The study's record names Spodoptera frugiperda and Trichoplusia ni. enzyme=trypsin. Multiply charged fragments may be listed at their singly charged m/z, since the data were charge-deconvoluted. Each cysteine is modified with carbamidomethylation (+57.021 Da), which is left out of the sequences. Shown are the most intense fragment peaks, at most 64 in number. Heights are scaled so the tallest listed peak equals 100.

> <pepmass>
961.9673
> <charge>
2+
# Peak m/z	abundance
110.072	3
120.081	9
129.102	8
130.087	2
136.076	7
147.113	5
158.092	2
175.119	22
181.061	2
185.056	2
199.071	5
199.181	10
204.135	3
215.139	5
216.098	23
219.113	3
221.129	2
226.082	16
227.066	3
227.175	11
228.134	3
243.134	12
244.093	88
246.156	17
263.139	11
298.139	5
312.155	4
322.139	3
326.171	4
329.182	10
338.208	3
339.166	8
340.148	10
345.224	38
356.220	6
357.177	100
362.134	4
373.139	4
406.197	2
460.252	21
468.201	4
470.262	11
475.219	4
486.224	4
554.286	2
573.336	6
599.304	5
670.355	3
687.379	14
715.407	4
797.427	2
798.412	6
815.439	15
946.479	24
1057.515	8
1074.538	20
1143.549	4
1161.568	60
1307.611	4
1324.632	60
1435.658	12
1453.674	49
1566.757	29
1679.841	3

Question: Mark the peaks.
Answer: y1 at 175.12 | y2 at 246.16 | y3 at 345.22 | y4 at 460.25 | y5 at 573.34 | y6 at 687.38 | y7 at 815.44 | y8 at 946.48 | y9 at 1074.54 | y10 at 1161.57 | y11 at 1324.63 | y12 at 1453.67 | y13 at 1566.76 | y14 at 1679.84 | b2 at 244.09 | b3 at 357.18 | b4 at 470.26 | b5 at 599.30 | y1-NH3 at 158.09 | y6-NH3 at 670.36 | y7-H2O at 797.43 | y7-NH3 at 798.41 | y9-NH3 at 1057.52 | y10-H2O at 1143.55 | y11-NH3 at 1307.61 | y12-H2O at 1435.66 | b2-H2O at 226.08 | b2-NH3 at 227.07 | b3-H2O at 339.17 | b3-NH3 at 340.15 | a2 at 216.10 | a3 at 329.18 | LL-CO internal at 199.18 | EL-CO internal at 215.14 | LL internal at 227.18 | NI internal at 228.13 | EL internal at 243.13 | ELL-H2O internal at 338.21 | ELL internal at 356.22 | LEY internal at 406.20 | Imm-Y at 136.08

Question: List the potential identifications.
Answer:
* NELLEYSQMQNIDVAR 0.99

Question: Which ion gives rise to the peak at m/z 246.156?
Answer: Ion y2 is the peak at m/z 246.156: the last 2 residues (AR), charge 1+.

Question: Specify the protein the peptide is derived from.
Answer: Large ribosomal subunit protein uL10m (LOC118273126, A0A9R0D9U4, Spodoptera frugiperda), residues 187 to 202; number of other genes with the same peptide: 1.

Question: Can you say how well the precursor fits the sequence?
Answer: The m/z calculates to 961.9675, so the error is -0.2 ppm.